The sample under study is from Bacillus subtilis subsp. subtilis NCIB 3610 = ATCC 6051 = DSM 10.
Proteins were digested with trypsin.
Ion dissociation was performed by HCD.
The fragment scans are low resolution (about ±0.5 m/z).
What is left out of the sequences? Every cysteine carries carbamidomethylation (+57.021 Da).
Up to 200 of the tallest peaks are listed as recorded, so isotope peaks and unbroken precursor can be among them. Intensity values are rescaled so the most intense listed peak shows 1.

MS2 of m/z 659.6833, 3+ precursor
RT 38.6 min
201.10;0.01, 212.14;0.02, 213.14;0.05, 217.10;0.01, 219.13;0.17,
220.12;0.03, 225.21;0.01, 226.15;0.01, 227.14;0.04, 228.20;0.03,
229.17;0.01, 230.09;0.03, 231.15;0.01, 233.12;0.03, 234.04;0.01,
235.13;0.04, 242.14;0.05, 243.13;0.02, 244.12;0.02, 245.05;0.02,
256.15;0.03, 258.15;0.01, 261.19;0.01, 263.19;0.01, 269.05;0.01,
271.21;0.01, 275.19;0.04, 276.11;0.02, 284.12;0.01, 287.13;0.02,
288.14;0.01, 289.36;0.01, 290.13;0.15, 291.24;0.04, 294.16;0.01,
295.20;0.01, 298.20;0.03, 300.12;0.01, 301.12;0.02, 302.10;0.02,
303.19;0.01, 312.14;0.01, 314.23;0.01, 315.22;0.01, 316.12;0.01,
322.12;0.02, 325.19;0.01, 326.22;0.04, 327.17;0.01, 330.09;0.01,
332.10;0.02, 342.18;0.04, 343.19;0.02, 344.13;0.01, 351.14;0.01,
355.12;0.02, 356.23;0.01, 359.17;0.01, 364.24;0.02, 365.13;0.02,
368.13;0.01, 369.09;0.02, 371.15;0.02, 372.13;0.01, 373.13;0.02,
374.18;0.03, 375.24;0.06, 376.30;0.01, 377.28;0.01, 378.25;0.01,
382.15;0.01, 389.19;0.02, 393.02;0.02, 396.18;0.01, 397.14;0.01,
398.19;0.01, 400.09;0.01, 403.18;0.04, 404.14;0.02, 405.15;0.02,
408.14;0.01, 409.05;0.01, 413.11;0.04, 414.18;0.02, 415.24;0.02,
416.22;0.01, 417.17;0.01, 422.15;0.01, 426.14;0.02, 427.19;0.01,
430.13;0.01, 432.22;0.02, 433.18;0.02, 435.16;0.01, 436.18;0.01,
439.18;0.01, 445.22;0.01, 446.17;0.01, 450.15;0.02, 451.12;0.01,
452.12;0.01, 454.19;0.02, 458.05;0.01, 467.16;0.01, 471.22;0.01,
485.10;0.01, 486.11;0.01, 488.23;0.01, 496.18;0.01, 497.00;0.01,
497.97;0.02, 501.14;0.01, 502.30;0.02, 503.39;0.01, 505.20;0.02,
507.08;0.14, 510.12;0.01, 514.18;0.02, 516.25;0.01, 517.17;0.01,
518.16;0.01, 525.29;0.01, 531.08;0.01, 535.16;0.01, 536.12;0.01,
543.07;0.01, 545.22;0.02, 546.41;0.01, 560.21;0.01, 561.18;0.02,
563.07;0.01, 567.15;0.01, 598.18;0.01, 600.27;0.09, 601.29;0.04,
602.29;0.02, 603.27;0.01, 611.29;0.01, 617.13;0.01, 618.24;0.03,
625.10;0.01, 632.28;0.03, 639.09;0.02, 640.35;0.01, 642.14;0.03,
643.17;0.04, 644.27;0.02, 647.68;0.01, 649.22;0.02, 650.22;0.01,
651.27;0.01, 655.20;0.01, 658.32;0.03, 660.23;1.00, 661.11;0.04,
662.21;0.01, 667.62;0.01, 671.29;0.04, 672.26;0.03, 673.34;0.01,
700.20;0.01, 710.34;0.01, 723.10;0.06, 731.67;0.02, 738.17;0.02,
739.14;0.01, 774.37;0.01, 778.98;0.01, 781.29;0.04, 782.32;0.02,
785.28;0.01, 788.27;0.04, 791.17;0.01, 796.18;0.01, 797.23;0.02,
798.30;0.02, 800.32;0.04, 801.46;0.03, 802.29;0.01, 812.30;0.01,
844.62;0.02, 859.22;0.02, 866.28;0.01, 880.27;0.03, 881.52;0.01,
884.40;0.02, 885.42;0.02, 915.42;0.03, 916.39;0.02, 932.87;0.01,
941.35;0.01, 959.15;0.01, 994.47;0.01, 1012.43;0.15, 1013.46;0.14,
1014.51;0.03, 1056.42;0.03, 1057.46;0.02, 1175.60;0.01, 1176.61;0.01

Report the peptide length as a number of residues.
18 residues in total.

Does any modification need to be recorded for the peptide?
No, nothing to report.

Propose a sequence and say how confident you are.
* FAAIIQTGYPDEAPEVKK 0.99

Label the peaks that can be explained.
b2 = 219.13, y2 = 275.19, b3 = 290.13, y3 = 374.18, b4 = 403.18, y9++ = 507.08, b5 = 516.25, y5 = 600.27, y5 M+1 = 601.29, y6 = 671.29, y7 = 800.32, y15++ = 844.62, y9 = 1012.43, y10 = 1175.60

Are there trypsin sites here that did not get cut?
1; cleavage was missed after K17.

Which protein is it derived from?
Putative NAD(P)H nitroreductase YfhC (yfhC, O31571), residues 166 to 183.